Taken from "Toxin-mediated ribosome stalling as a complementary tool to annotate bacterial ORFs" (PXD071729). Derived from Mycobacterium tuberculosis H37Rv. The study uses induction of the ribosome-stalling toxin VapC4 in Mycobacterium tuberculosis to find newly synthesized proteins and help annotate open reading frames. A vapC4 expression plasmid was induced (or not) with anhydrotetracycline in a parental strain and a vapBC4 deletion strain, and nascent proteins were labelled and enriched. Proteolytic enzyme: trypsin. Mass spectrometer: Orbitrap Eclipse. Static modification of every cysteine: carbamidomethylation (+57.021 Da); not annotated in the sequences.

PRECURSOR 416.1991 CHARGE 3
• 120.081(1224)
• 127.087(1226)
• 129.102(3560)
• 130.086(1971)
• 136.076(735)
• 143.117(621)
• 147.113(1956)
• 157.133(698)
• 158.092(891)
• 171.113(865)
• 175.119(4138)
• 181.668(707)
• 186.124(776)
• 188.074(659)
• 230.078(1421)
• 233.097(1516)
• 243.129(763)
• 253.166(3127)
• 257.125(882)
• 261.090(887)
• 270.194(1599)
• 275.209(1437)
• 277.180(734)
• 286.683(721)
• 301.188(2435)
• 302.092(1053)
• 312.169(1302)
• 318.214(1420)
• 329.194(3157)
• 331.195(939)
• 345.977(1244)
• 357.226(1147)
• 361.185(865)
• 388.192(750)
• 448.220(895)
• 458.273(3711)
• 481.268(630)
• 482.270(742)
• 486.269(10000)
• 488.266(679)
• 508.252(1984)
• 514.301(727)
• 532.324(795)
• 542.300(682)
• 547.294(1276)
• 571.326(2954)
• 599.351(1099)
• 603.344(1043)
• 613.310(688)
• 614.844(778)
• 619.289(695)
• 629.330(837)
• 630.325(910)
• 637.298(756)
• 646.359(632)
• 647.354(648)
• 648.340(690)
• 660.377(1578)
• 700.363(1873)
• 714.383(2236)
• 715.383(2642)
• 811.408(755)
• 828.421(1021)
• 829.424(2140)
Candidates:
* DRGSPPEFADR	90%
Modified residues: none
Error: +1.3 ppm
Explained intensity: 12%
Backbone bonds with an ion: 5 of 10
Source protein: Probable acyl-CoA dehydrogenase FadE31 (fadE31, I6YGH7)
Residues: 267-277
Protein's organism: Mycobacterium tuberculosis
Precursor neutral mass: 1245.575 Da
Peak identities:
• 120.081(1224) = imm. F
• 127.087(1226) = unassigned
• 129.102(3560) = unassigned
• 130.086(1971) = unassigned
• 136.076(735) = unassigned
• 143.117(621) = unassigned
• 147.113(1956) = unassigned
• 157.133(698) = unassigned
• 158.092(891) = y1-NH3
• 171.113(865) = unassigned
• 175.119(4138) = y1
• 181.668(707) = unassigned
• 186.124(776) = unassigned
• 188.074(659) = unassigned
• 230.078(1421) = unassigned
• 233.097(1516) = unassigned
• 243.129(763) = unassigned
• 253.166(3127) = unassigned
• 257.125(882) = b5++
• 261.090(887) = unassigned
• 270.194(1599) = unassigned
• 275.209(1437) = unassigned
• 277.180(734) = unassigned
• 286.683(721) = unassigned
• 301.188(2435) = unassigned
• 302.092(1053) = unassigned
• 312.169(1302) = unassigned
• 318.214(1420) = unassigned
• 329.194(3157) = unassigned
• 331.195(939) = unassigned
• 345.977(1244) = unassigned
• 357.226(1147) = unassigned
• 361.185(865) = y3
• 388.192(750) = unassigned
• 448.220(895) = unassigned
• 458.273(3711) = unassigned
• 481.268(630) = unassigned
• 482.270(742) = unassigned
• 486.269(10000) = unassigned
• 488.266(679) = unassigned
• 508.252(1984) = y4
• 514.301(727) = unassigned
• 532.324(795) = unassigned
• 542.300(682) = unassigned
• 547.294(1276) = unassigned
• 571.326(2954) = unassigned
• 599.351(1099) = unassigned
• 603.344(1043) = unassigned
• 613.310(688) = unassigned
• 614.844(778) = unassigned
• 619.289(695) = y5-H2O
• 629.330(837) = unassigned
• 630.325(910) = unassigned
• 637.298(756) = y5
• 646.359(632) = unassigned
• 647.354(648) = unassigned
• 648.340(690) = unassigned
• 660.377(1578) = unassigned
• 700.363(1873) = unassigned
• 714.383(2236) = unassigned
• 715.383(2642) = unassigned
• 811.408(755) = unassigned
• 828.421(1021) = unassigned
• 829.424(2140) = unassigned